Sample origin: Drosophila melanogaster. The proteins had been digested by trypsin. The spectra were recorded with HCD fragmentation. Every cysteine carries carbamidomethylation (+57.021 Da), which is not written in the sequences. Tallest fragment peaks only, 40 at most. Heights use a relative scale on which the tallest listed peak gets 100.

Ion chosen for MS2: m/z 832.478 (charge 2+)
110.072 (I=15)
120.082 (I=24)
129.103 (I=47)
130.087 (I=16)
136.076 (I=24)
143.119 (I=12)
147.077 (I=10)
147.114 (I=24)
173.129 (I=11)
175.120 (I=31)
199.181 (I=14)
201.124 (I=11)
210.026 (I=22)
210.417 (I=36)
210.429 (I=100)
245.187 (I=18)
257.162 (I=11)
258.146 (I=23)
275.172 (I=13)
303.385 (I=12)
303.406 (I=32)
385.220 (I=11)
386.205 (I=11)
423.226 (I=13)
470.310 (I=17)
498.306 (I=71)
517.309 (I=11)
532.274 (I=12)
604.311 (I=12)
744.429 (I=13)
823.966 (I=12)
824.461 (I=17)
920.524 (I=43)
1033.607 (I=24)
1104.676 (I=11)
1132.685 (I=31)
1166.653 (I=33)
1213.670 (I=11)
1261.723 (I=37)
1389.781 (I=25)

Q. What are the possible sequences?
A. REVLPPIDLVEQQK 99%

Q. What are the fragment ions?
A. 498.306 -> b4, 129.103 -> y1-18, 920.524 -> b8, 1261.723 -> b11, 1166.653 -> y10, 1132.685 -> b10, 1389.781 -> b12, 147.114 -> y1, 1033.607 -> b9, 258.146 -> y2-17, 824.461 -> parent-17^2 iso1, 470.310 -> a4, 130.087 -> y1-17, 744.429 -> y6, 275.172 -> y2, 423.226 -> internal PPID, 532.274 -> y4, 823.966 -> parent-17^2, 257.162 -> y2-18, 1104.676 -> a10, 386.205 -> y3-17, 517.309 -> b9^2, 385.220 -> b3

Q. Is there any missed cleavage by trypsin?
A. The enzyme failed to cut after R1, giving a count of 1.

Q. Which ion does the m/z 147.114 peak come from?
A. For m/z 147.114, the assignment is y1: the last residue (K), charge 1+.

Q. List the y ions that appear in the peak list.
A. y1, y2, y4, y6 and y10.

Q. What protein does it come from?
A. NADH dehydrogenase [ubiquinone] 1 alpha subcomplex subunit 7 (ND-B14.5A, O97418), residues 64 to 77.